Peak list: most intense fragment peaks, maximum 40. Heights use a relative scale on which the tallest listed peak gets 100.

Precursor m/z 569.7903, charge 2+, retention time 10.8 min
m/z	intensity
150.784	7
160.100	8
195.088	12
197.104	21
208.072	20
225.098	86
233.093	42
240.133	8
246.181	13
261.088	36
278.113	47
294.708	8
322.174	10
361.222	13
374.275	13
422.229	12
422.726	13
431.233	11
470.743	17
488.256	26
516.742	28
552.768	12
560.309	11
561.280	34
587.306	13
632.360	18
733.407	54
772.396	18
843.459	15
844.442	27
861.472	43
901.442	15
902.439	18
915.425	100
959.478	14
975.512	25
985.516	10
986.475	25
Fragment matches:
- y2, 246.181
- b2-NH3, 261.088
- b2, 278.113
- y3, 374.275
- y7-H2O(2+), 422.229
- y7-NH3(2+), 422.726
- y7(2+), 431.233
- y8(2+), 488.256
- prec-NH3(2+), 561.280
- y5, 632.360
- y6, 733.407
- y7-H2O, 843.459
- y7-NH3, 844.442
- y7, 861.472
- y8, 975.512
Interpretation: YNQTEEKVK 99%
Modified residues: none
Calculated monoisotopic mass: 1137.5666 Da
Error: -0.5 ppm
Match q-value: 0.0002
Taxon: Aquifex aeolicus
Measured neutral mass: 1137.566 Da
Order not shown by the fragments: V8-K9

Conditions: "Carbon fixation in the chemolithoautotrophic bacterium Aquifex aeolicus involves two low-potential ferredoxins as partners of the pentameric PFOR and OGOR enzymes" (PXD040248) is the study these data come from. Species: Aquifex aeolicus. Experimental condition: strain: VF5; material: cells; medium: SME mineral medium with H2/CO2 and thiosulfate; time: late exponential phase; extract: soluble fraction. Digestion of the proteins employed trypsin. Run on Q Exactive, fragmented with HCD.